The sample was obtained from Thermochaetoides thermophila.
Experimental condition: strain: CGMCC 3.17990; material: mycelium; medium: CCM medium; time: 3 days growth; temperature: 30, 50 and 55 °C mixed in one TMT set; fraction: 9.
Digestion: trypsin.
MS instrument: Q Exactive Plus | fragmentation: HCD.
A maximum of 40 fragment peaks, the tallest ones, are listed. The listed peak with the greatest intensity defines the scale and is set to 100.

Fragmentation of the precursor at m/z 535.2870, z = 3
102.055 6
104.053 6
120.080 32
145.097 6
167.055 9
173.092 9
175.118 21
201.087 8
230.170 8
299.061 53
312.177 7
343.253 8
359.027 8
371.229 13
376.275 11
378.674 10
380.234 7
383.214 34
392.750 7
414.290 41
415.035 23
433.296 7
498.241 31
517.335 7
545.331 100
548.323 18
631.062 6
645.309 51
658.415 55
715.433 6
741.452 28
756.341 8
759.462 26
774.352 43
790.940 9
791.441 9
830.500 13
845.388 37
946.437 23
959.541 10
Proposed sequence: [TMT6plex]-IAMLTAEFDAHR (very high, 99%)
PTMs: a TMT 6/10/11-plex tag on the N-terminus; Elemental formula: C68[13C]4H115N18[15N]O20S; Precursor error: +0.0 ppm; Matched intensity: 77%; Protein match: Putative nuclear fusion protein (CTHT_0053160, G0SDV8); Species: Chaetomium thermophilum
What each peak is: immonium E = 102.06 | immonium M = 104.05 | immonium F = 120.08 | internal TA-CO = 145.10 | internal TA = 173.09 | y1 = 175.12 | internal AE = 201.09 | cleaved tag = 230.17 | y2 = 312.18 | b1 = 343.25 | y6-H2O++ = 378.67 | y3 = 383.21 | b2 = 414.29 | y4 = 498.24 | a3 = 517.34 | b3 = 545.33 | y5 = 645.31 | b4 = 658.42 | b5-H2O = 741.45 | y6-H2O = 756.34 | b5 = 759.46 | y6 = 774.35 | b6 = 830.50 | y7 = 845.39 | y8 = 946.44 | b7 = 959.54